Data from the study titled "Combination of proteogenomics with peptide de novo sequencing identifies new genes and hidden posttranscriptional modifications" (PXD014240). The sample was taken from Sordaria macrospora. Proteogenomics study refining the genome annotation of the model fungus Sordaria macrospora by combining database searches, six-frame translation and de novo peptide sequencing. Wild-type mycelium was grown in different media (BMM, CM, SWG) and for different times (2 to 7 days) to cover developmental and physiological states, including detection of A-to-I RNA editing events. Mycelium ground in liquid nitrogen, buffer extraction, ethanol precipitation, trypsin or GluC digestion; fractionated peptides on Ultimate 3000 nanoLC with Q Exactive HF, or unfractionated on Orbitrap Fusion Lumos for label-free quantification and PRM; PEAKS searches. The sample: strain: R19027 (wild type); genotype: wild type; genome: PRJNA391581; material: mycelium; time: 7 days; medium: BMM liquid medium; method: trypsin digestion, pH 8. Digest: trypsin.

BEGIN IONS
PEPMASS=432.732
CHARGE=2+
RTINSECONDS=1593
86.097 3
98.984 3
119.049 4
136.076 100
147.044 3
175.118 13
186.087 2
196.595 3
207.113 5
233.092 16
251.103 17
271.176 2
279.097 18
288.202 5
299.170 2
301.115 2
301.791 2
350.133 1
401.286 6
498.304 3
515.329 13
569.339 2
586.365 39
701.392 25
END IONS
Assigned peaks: 136.08 (immonium Y); 586.37 (y_5); 701.39 (y_6); 279.10 (b_2); 251.10 (a_2); 175.12 (y_1); 515.33 (y_4); 401.29 (y_3); 288.20 (y_2); 498.30 (y_4-NH3); 86.10 (immonium L/I); 186.09 (int AN); 271.18 (y_2-NH3); 299.17 (int ANL); 301.12 (int DAN); 569.34 (y_5-NH3); 350.13 (b_3)
Putative peptide: YDANLIR
Confidence: near certain, 99%
Chemical formula: C38H61N11O12
Backbone bonds with an ion: 6 of 6
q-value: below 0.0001
Source protein: Uncharacterized protein (SMACR_12071, A0A8S8ZY69)
Location: 640-646
Organism: Sordaria macrospora